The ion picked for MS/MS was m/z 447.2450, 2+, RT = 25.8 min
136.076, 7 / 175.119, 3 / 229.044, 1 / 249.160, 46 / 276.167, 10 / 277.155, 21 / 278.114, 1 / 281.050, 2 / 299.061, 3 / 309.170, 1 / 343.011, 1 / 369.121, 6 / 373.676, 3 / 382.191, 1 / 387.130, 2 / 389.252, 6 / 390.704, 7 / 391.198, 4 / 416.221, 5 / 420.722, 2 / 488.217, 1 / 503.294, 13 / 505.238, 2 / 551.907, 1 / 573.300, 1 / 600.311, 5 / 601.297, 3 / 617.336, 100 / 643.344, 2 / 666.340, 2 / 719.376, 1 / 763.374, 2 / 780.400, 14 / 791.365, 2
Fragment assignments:
immonium Y: 136.08
y1: 175.12
a2: 249.16
y2: 276.17
b2: 277.16
internal YN: 278.11
y5++: 309.17
y6-NH3++: 382.19
y3: 389.25
y6++: 390.70
b3: 391.20
b4-NH3: 488.22
y4: 503.29
b4: 505.24
b5-H2O: 600.31
b5-NH3: 601.30
y5: 617.34
b6: 719.38
y6-NH3: 763.37
y6: 780.40
Peptide matches:
- IYNNLTR | near certain, 99%
PTMs: none
Chemical formula: C39H64N12O12
Calculated mass: 892.4767 Da
Precursor mass error: -1.4 ppm
Matched intensity: 89%
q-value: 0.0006
Observed mass: 892.475 Da

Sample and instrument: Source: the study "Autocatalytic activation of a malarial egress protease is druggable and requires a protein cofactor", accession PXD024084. Sample from Plasmodium falciparum 3D7. Recorded for this sample: material: schizonts (in human erythrocytes); extract: anti-HA immunoprecipitate, SDS-PAGE gel band; fraction: gel band A. Digestion was done with trypsin. The mass spectrometer used was Orbitrap Fusion Lumos, with CID as the fragmentation method.